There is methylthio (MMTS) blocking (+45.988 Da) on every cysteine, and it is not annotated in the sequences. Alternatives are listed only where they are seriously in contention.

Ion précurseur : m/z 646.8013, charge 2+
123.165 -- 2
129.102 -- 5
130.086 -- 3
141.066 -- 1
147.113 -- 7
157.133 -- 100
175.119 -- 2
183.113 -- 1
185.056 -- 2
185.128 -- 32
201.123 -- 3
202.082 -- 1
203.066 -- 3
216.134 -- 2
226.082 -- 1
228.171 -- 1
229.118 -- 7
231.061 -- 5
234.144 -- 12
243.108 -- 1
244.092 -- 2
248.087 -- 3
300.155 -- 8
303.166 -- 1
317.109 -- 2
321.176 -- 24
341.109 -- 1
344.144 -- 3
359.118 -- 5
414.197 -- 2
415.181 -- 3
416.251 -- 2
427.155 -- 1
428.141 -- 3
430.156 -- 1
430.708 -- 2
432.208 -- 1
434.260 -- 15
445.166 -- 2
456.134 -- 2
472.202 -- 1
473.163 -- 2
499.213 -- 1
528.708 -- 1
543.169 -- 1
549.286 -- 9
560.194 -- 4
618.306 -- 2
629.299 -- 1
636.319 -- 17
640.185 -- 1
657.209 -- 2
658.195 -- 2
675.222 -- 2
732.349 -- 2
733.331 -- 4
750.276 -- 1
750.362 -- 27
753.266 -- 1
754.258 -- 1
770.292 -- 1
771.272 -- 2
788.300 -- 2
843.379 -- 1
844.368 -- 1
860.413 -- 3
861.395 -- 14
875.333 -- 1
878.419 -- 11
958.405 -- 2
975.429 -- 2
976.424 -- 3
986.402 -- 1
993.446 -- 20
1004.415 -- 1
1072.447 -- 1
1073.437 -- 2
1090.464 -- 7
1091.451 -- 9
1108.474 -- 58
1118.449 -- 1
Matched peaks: y1 147.113 | y2 234.144 | y3 321.176 | y4 434.260 | y5 549.286 | y6 636.319 | y7 750.362 | y8 878.419 | y9 993.446 | y10 1108.474 | b2 185.128 | b3 300.155 | b4 415.181 | y1-H2O 129.102 | y1-NH3 130.086 | y2-H2O 216.134 | y3-H2O 303.166 | y4-H2O 416.251 | y6-H2O 618.306 | y7-H2O 732.349 | y7-NH3 733.331 | y8-H2O 860.413 | y8-NH3 861.395 | y8-H2O^2 430.708 | y9-H2O 975.429 | y9-NH3 976.424 | y10-H2O 1090.464 | y10-NH3 1091.451 | a2 157.133 | internal-LS-H2O 183.113 | internal-SD-H2O 185.056 | internal-LS 201.123 | internal-NS 202.082 | internal-SD 203.066 | internal-LD 229.118 | internal-DD 231.061 | internal-QN 243.108 | internal-DQ 244.092 | internal-NSD 317.109 | internal-LDD 344.144 | internal-DDQ 359.118 | internal-DQNS 445.166 | internal-LDDQ 472.202 | internal-DDQN 473.163
Ranked matches:
  ALDDQNSDLSSK | secure
PTMs: none
Molecular formula: C51H85N15O24
Calculated mass: 1291.5892 Da
Precursor mass error: -0.9 ppm
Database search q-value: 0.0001
Taxon: Marchantia polymorpha
Observed mass: 1291.588 Da
Order not shown by the fragments: A1-L2

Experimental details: The sample analysed here came from Marchantia polymorpha. Digested with trypsin. Which instrument and fragmentation? Orbitrap Exploris 480 and HCD.